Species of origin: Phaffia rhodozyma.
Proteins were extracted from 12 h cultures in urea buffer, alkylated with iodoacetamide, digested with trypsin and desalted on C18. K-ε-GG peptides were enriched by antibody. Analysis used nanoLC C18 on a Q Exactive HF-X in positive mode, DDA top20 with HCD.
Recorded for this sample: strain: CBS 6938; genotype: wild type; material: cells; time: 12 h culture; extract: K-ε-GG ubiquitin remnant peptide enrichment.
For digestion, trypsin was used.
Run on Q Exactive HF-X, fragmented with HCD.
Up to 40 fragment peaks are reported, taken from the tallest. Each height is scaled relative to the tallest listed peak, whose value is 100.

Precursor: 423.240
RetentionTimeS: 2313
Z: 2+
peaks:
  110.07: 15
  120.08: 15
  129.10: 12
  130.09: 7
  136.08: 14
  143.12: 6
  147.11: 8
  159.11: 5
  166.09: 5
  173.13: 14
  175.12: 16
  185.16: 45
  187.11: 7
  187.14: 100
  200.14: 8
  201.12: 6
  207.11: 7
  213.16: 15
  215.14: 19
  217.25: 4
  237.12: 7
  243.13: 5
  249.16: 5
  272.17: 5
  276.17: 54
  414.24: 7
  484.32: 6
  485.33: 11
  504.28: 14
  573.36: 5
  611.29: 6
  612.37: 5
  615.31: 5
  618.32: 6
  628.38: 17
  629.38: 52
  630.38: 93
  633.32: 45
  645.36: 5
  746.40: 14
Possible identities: {"VLELDTR": 0.99}
Mods: none
Elemental formula: C36H64N10O13
Calculated monoisotopic mass: 844.4654 Da
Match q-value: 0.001
Protein match: Elongation factor 3 (A0A0F7SH72)
Observed mass: 844.465 Da
Peak labels: 175.12 is y1, 185.16 is a2, 213.16 is b2, 276.17 is y2, 414.24 is precursor-H2O++, 504.28 is y4, 615.31 is y5-H2O, 633.32 is y5, 746.40 is y6